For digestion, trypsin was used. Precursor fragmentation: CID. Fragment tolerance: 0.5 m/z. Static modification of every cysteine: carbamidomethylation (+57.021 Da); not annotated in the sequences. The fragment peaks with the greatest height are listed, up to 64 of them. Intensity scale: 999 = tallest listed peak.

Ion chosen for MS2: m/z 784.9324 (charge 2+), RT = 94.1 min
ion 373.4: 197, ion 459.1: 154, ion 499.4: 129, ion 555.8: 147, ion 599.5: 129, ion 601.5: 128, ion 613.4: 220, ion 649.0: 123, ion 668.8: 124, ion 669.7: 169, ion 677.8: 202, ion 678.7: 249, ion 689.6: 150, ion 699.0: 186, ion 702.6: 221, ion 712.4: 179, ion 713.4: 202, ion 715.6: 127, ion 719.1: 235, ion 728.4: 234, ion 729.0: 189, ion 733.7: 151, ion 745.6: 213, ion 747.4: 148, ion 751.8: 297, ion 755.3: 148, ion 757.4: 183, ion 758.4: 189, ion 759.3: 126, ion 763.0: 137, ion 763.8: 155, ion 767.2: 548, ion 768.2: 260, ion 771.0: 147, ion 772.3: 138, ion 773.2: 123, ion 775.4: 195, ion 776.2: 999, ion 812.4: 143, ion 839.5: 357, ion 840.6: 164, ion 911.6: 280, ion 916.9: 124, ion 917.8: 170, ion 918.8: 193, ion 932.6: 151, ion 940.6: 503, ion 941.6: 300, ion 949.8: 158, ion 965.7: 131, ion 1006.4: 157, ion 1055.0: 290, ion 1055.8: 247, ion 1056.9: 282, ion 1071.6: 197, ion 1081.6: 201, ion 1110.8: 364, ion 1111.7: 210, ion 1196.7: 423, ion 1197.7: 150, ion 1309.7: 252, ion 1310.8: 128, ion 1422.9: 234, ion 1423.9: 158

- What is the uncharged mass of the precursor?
  1567.850 Da, the result of (m/z minus 1.00728) times 2.

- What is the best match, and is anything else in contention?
  * LTEDGLTHTLDIIK (0.99)

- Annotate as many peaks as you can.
  373.4 y3, 459.1 b4, 601.5 y5, 613.4 y11^2+, 702.6 y6, 776.2 prec-18^2+, 839.5 y7, 840.6 y7 M+1, 940.6 y8, 941.6 y8 M+1, 1081.6 b10, 1110.8 y10, 1111.7 y10 M+1, 1196.7 b11, 1197.7 b11 M+1, 1309.7 b12, 1310.8 b12 M+1, 1422.9 b13, 1423.9 b13 M+1

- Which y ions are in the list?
  y3, y5, y6, y7, y8, y10 and y11.